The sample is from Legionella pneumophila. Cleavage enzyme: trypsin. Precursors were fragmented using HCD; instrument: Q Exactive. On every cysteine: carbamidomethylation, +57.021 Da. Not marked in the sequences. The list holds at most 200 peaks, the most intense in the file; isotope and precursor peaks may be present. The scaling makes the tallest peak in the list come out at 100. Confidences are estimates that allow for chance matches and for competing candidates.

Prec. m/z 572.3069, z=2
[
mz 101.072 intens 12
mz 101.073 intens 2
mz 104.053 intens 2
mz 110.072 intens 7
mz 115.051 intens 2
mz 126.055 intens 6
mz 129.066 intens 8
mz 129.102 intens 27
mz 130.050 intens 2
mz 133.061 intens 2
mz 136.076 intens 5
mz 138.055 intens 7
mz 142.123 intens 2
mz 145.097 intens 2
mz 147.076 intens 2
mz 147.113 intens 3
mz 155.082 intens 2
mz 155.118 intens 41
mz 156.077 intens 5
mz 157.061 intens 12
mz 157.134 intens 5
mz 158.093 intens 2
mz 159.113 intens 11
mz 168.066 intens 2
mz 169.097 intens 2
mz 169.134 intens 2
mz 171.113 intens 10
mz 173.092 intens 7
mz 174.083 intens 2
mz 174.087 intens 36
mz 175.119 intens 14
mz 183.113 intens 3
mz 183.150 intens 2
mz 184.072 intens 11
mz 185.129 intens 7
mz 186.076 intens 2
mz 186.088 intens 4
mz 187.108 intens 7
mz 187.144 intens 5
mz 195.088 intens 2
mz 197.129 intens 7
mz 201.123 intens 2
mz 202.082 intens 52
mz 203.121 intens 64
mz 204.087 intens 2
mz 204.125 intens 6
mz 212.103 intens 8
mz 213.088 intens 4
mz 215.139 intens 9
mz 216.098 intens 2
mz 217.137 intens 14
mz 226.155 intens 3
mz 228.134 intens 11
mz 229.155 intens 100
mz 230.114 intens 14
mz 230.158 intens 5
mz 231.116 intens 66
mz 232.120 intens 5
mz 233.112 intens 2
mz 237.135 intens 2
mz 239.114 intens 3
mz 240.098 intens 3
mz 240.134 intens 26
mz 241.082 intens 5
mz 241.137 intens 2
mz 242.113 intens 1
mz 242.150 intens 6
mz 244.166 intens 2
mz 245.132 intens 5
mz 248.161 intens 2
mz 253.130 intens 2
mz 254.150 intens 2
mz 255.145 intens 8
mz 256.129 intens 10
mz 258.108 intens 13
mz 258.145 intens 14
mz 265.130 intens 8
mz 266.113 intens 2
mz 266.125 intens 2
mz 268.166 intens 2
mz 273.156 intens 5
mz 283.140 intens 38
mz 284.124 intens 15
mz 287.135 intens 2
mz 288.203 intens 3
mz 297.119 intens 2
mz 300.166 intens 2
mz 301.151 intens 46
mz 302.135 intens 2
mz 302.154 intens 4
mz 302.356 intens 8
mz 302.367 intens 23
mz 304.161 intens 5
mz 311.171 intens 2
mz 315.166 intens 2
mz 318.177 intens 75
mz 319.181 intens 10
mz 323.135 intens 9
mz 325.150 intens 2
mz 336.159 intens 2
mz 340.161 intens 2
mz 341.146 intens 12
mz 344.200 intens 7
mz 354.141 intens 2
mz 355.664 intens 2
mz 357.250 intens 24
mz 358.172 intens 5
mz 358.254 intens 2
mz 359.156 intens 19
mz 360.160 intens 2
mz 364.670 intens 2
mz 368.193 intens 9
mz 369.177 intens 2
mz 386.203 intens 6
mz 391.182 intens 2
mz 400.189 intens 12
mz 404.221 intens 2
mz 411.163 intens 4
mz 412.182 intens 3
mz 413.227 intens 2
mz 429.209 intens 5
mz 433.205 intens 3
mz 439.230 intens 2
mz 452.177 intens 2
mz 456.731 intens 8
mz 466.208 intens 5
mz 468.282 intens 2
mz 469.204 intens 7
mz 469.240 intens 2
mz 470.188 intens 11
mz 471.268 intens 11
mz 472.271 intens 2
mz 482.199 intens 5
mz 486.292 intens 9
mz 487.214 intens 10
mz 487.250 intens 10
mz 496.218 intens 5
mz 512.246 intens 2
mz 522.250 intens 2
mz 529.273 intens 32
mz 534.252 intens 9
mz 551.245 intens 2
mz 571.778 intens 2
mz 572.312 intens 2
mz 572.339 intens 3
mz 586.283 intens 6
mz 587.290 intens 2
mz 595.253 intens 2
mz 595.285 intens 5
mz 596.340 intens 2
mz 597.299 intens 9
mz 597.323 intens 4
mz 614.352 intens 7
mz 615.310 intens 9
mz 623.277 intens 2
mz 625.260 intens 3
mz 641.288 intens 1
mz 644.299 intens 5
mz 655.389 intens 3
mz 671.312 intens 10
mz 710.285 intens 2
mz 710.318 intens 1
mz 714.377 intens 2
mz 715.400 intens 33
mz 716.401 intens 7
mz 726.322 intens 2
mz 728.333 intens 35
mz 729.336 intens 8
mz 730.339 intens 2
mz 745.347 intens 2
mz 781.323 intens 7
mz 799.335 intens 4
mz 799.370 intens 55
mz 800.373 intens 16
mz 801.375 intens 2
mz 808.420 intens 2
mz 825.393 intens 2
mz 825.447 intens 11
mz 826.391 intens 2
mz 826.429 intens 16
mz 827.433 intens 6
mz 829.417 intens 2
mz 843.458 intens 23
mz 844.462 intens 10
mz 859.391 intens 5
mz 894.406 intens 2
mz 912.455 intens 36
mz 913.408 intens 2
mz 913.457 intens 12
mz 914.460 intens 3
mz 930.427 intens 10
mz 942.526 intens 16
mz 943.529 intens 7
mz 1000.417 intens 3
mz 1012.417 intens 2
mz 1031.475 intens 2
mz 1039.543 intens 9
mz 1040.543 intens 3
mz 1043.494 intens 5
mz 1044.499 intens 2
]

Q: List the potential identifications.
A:
1. NSVQTQEKPL, probability 99%

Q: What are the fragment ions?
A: 101.07 imm. Q; 174.09 a2; 184.07 b2-H2O; 202.08 b2; 229.16 y2; 230.16 y2 iso1; 273.16 a3; 283.14 b3-H2O; 284.12 b3-NH3; 301.15 b3; 302.15 b3 iso1; 315.17 int(SVQ); 340.16 int(QTQ-H2O); 341.15 int(TQE-H2O); 357.25 y3; 358.17 int(QTQ); 358.25 y3 iso1; 359.16 int(TQE); 360.16 int(TQE) iso1; 368.19 int(QEK-H2O); 386.20 int(QEK); 412.18 b4-NH3; 413.23 y7-H2O 2+; 429.21 b4; 468.28 y4-H2O; 486.29 y4; 487.21 int(QTQE); 487.25 int(TQEK); 512.25 b5-H2O; 596.34 y5-H2O; 597.32 y5-NH3; 614.35 y5; 641.29 b6-NH3; 715.40 y6; 716.40 y6 iso1; 825.45 y7-H2O; 826.43 y7-NH3; 827.43 y7-NH3 iso1; 843.46 y7; 844.46 y7 iso1; 942.53 y8; 943.53 y8 iso1

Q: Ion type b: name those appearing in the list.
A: b2, b3 and b4.

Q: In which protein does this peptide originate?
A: NADH-quinone oxidoreductase subunit J (JBJ86_04405, A0AAN5PGL2), residues 119 to 128 (not unique: other genes encoding it, 1).

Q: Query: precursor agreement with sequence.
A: Error +5.3 ppm vs. calculated m/z 572.3039.

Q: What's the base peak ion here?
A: The ion at m/z 229.155 is y2, corresponding to the last 2 residues (PL), charge 1+.